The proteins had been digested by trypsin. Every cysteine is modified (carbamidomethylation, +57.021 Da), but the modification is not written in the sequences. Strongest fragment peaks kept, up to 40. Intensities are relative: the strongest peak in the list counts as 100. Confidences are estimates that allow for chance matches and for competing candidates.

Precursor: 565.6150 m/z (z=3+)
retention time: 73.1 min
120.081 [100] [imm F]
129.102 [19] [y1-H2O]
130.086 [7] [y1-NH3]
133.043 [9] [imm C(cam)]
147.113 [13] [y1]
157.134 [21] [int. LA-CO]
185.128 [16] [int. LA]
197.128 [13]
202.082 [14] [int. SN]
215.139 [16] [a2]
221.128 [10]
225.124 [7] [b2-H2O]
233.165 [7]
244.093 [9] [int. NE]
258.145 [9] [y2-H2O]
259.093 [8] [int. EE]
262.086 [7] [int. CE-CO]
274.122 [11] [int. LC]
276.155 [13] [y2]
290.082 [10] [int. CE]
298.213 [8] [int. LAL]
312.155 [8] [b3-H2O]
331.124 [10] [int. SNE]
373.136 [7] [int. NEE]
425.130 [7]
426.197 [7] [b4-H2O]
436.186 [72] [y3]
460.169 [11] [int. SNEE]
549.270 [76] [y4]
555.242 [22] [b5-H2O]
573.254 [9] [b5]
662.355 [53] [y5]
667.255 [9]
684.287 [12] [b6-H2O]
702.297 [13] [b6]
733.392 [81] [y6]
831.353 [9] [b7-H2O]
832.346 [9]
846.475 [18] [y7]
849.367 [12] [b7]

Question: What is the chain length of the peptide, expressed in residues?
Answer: A total of 14 residues.

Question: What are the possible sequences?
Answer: ELSNEEFLALLCEK (very high)

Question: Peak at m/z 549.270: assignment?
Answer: mz=549.270; ion=y4; description=the last 4 residues (LCEK), charge 1+